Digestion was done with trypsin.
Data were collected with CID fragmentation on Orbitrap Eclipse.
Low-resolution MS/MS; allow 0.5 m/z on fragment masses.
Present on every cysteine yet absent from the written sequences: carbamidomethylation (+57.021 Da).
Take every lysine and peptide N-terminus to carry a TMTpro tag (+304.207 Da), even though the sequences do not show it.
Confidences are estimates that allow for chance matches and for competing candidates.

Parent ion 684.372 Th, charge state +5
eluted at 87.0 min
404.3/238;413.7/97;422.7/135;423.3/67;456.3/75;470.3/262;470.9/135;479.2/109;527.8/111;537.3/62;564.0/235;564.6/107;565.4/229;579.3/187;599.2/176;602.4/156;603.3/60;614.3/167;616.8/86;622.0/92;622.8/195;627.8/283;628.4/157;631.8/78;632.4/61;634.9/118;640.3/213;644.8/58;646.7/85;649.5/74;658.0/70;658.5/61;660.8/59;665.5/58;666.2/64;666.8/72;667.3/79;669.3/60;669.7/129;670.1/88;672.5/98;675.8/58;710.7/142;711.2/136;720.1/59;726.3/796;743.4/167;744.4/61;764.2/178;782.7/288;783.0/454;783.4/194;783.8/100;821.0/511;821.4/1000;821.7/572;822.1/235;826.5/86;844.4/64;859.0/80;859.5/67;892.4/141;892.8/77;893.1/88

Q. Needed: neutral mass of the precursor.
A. 3416.824 Da [(m/z − 1.00728) × 5].

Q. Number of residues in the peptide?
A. Residue count: 29.

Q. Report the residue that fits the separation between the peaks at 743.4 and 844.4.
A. The gap amounts to 101.0; the matching residue is threonine (T) at residue mass 101.0.

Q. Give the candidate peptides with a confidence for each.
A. VPLETLDGLEEIDIRPGTQSGQSVPLHGR (confident)

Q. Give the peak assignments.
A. b(1) = 404.3, y(5) = 579.3, b(3) = 614.3, y(20)^3+ = 726.3, b(4) = 743.4, b(4) isotope = 744.4, y(22)^3+ = 783.0, y(23)^3+ = 821.4, b(5)-H2O = 826.5, b(5) = 844.4